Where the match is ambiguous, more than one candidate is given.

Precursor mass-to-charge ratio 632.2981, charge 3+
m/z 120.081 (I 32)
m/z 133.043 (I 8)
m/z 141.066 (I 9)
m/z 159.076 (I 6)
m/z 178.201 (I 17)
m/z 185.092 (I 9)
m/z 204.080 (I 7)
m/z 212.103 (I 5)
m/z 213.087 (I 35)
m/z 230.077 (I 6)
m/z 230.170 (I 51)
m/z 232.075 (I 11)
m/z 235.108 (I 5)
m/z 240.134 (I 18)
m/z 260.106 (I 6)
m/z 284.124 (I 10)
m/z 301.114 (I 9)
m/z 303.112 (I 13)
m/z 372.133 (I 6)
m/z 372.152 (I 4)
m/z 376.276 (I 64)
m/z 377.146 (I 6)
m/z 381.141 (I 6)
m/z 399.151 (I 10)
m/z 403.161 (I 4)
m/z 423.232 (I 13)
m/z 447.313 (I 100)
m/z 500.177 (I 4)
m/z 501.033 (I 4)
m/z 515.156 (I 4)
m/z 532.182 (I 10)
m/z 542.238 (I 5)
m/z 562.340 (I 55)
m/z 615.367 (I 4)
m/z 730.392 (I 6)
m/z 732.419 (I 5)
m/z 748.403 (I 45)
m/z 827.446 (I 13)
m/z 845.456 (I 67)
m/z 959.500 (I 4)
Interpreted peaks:
mz,ion
120.081,imm. F
133.043,imm. C(cam)
141.066,b2-H2O
159.076,b2
185.092,int(PD-CO)
204.080,int(C[+57.0215]A-CO)
212.103,int(NP)
213.087,int(PD)
230.077,int(ND)
230.170,cleaved tag
232.075,int(C[+57.0215]A)
240.134,b3-H2O
260.106,int(VC[+57.0215])
284.124,int(PDA)
301.114,int(AND)
303.112,int(C[+57.0215]AA)
372.152,int(AAND)
376.276,y1
377.146,int(NDF)
399.151,int(PDAD)
423.232,y6(2+)
447.313,y2
542.238,b6-H2O
562.340,y3
615.367,y4-H2O
730.392,y5-H2O
748.403,y5
827.446,y6-H2O
845.456,y6
959.500,y7
Best hit: GTVC[+57.0215]AANDFNPDADAK[+229.1629]
Match confidence: highly likely, 90%
PTMs: carbamidomethylation on C4 and a TMT 6/10/11-plex tag on K16
Chemical formula: C76[13C]4H124N21[15N]O29S
Calculated monoisotopic mass: 1893.8730 Da
Mass error: -0.3 ppm
Backbone bonds with an ion: 7 of 15

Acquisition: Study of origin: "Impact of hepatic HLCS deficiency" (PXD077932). Sample from Mus musculus. The sample: run type: fraction series; material: liver; genotype: Hlcs floxed; time: 24 h fasted; tmt mix: eGFP-injected control and iCre-injected Hlcs liver knockout; fraction: 13. Proteolysis was carried out with trypsin. Precursors were fragmented using HCD; instrument: Orbitrap Fusion Lumos.